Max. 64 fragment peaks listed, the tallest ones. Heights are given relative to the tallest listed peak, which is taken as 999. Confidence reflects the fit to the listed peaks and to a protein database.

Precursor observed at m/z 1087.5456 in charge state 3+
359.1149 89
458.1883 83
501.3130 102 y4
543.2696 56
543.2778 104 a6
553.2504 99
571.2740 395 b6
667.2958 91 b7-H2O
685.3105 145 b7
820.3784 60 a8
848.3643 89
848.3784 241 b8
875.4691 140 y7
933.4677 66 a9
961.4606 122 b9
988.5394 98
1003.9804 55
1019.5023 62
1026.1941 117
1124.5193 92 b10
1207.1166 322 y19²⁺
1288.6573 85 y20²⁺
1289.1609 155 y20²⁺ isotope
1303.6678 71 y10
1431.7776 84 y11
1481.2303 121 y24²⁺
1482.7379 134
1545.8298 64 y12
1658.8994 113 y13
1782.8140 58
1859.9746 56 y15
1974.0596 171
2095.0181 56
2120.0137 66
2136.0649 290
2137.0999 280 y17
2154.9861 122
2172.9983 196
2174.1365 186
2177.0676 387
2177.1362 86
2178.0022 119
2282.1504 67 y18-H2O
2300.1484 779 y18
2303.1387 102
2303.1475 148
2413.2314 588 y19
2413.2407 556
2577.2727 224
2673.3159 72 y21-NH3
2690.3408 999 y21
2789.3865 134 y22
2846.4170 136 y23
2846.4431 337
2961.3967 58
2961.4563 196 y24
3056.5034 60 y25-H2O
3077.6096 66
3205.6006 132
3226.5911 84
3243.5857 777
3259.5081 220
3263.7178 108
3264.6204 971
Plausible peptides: {"GEIDGVNYLYYNNSINKWELTC(cam)IPTKR": "very strong"}
Molecular formula: C146H222N38O45S | Theoretical neutral mass: 3259.5972 Da | Share of listed intensity explained: 48% | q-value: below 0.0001

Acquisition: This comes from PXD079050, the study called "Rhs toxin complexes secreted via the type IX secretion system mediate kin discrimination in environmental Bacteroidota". Species sampled: Chryseobacterium nematophagum. Recorded for this sample: material: culture supernatant (secreted proteins); genotype: wild type; time: overnight culture; extract: TCA precipitation. Enzymatic digestion was performed using trypsin. Spectrometer: timsTOF HT.